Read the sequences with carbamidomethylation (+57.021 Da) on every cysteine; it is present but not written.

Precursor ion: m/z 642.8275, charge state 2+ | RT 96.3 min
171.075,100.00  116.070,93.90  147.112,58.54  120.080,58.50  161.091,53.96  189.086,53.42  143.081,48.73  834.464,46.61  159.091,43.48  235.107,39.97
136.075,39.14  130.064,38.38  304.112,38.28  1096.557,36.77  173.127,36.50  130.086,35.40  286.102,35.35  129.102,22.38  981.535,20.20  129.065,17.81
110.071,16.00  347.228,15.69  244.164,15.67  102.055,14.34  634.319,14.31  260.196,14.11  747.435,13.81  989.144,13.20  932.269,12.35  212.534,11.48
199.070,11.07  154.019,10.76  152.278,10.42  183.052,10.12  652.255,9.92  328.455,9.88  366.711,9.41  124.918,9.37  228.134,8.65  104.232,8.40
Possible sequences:
* STDFSTWLSLK [99%]
Modifications: none; Elemental formula: C59H89N13O19; Precursor mass error: +0.5 ppm; Intensity explained: 59%; Backbone bonds with an ion: 7 of 10; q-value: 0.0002; Protein's organism: Brugia malayi; Observed mass: 1283.640 Da; Residues the ladder does not order: S1-T2, T6-L8
Fragment annotation:
120.080  Imm-F
129.102  y1-H2O
130.086  y1-NH3
147.112  y1
159.091  Imm-W
161.091  a2
171.075  b2-H2O
189.086  b2
235.107  FS internal
260.196  y2
286.102  b3-H2O
304.112  b3
347.228  y3
747.435  y6
834.464  y7
981.535  y8
1096.557  y9

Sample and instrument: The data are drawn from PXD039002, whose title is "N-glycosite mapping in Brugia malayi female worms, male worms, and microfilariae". Source organism: Brugia malayi. Sample conditions: material: whole worms; time: adult female; treatment: PNGase F deglycosylation in 18O water; extract: total tryptic peptides (no enrichment). The proteins underwent trypsin digestion. MS/MS on Q Exactive, fragmentation by HCD.